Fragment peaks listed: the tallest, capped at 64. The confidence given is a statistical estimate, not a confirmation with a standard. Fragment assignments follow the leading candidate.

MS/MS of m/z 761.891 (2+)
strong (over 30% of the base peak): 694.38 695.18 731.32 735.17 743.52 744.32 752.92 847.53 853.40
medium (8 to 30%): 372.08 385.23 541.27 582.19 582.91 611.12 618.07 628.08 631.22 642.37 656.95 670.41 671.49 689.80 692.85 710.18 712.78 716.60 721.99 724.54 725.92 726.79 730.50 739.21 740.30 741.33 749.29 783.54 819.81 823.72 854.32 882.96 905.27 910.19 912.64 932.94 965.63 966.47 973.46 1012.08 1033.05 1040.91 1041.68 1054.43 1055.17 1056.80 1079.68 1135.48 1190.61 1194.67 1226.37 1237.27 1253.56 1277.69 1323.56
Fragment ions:
740.30 y6
853.40 y7 +I
966.47 y8 +I
1079.68 y9 +L
1194.67 y10 +D
1323.56 y11 +E
670.41 b6
783.54 b7 +I
912.64 b8 +E
1277.69 b11 +SYD
642.37 a6
752.92 precursor-H2O^2
671.49 b6 isotope
854.32 y7 isotope
Interpretation: AKEDLIIESYDAR (confidence 0.99)
Formula: C66H107N17O24 | Calculated monoisotopic mass: 1521.7675 Da | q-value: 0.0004 | Measured neutral mass: 1521.767 Da

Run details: Sample species: Ceratopteris richardii. Recorded for this sample: run type: fraction series; material: frond extract; extract: native extract, size exclusion chromatography. For digestion, trypsin was used. Instrument | Orbitrap Fusion. Fragment masses are of low resolution, good to about 0.5 m/z.